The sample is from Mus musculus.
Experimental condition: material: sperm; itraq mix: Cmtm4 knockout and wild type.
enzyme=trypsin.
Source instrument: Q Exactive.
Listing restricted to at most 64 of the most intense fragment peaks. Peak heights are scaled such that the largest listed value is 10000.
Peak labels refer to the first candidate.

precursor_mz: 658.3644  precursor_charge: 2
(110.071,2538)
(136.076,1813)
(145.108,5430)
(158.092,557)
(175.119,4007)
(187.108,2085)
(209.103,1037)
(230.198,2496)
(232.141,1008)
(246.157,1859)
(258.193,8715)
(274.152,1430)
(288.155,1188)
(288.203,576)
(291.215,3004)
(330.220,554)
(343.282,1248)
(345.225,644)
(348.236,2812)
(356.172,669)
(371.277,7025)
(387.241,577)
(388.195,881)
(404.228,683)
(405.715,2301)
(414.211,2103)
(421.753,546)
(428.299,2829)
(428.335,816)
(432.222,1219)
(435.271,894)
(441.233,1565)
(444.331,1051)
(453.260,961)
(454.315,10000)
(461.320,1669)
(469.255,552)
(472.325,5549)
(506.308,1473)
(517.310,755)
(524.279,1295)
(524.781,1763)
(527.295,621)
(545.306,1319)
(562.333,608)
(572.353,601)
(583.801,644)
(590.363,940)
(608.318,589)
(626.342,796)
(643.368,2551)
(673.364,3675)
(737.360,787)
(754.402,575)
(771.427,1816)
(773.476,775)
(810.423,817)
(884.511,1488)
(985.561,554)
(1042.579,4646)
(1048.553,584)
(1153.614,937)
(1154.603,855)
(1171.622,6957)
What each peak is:
  175.12 y1 +R
  288.20 y2 +L
  435.27 y3 +F
  506.31 y4 +A
  643.37 y5 +H
  771.43 y6 +Q
  884.51 y7 +L
  985.56 y8 +T
  1042.58 y9 +G
  274.15 b1 +[iTRAQ4plex]-E
  432.22 b3 +GT
  545.31 b4 +L
  673.36 b5 +Q
  810.42 b6 +H
  405.72 b6 2+
  441.23 b7 2+ +A
  158.09 y1-NH3
  626.34 y5-NH3
  754.40 y6-NH3
  414.21 b3-H2O
  527.30 b4-H2O
  246.16 a1
  404.23 a3
  517.31 a4
  356.17 internal HAF
  469.26 internal HAFL
  110.07 imm(H)
  145.11 cleaved tag
Peptide: [iTRAQ4plex]-EGTLQHAFLR, 99%
Mods: an iTRAQ 4-plex tag on the N-terminus | Precursor error: -1.8 ppm | Explained intensity: 38% | Cleavages seen: 9 of 9 | Order not shown by the fragments: none